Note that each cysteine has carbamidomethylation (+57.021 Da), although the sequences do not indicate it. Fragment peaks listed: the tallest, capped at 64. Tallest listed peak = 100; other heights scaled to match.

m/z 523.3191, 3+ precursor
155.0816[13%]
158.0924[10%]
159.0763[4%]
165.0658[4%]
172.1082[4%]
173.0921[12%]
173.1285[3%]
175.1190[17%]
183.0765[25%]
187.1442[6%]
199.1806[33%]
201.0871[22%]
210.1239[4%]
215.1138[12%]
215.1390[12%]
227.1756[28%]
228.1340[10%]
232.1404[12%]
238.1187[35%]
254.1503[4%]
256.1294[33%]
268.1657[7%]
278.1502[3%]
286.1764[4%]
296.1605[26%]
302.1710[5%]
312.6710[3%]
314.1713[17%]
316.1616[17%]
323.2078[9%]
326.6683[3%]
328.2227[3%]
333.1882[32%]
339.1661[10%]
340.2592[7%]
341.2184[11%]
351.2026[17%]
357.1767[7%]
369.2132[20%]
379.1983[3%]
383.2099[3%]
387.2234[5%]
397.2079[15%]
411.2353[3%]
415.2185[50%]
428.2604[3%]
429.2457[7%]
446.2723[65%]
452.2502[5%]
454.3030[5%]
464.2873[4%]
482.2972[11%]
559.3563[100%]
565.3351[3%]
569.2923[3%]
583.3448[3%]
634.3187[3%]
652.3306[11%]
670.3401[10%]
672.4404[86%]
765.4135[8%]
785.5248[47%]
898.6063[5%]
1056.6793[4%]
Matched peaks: {"y1+ +R": 175.12, "y2+ +G": 232.14, "y3+ +T": 333.19, "y4+ +L": 446.27, "y5+ +I": 559.36, "y6+ +I": 672.44, "y7+ +L": 785.52, "y8+ +I": 898.61, "y10+ +GT": 1056.68, "b2+ +[Acetyl]-AS": 201.09, "b3+ +I": 314.17, "b4+ +T": 415.22, "b6+ +PG": 569.29, "b7+ +T": 670.34, "y1-NH3+": 158.09, "y2-NH3+": 215.11, "y3-NH3+": 316.16, "y4-H2O+": 428.26, "y4-NH3+": 429.25, "b2-H2O+": 183.08, "b3-H2O+": 296.16, "b4-H2O+": 397.21, "b7-H2O+": 652.33, "b8-H2O+": 765.41, "a2+": 173.09, "a3+": 286.18, "a4+": 387.22, "int. PG": 155.08, "int. GT": 159.08, "int. IT-CO": 187.14, "int. IL-CO": 199.18, "int. IT": 215.14, "int. IL": 227.18, "int. TPG-H2O": 238.12, "int. TPG": 256.13, "int. SIT": 302.17, "int. TIL": 328.22, "int. ILI": 340.26, "int. TPGT": 357.18, "int. ITPG": 369.21, "int. PGTIL": 482.30}
Call: [Acetyl]-ASITPGTILIILTGR (confidence 99%)
Modifications: acetylation on the N-terminus; Formula: C71H126N18O21; Theoretical neutral mass: 1566.9345 Da; Precursor error: +0.6 ppm; Protein match: Large ribosomal subunit protein eL6 (RPL6, Q02878); Position in protein: 142-156; Order taken from the database: A1-S2

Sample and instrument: The sample was prepared from Homo sapiens. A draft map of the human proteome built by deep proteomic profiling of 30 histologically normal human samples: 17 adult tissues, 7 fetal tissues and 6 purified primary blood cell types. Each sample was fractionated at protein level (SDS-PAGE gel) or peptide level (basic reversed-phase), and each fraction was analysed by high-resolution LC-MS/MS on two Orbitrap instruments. The sample: clinical group: histologically normal; time: fetal; material: ovary; extract: SDS-PAGE gel protein fractionation; method: gel fractionation, LTQ Orbitrap Velos; fraction: 17. Proteins were subjected to digestion with trypsin. Fragmented using HCD.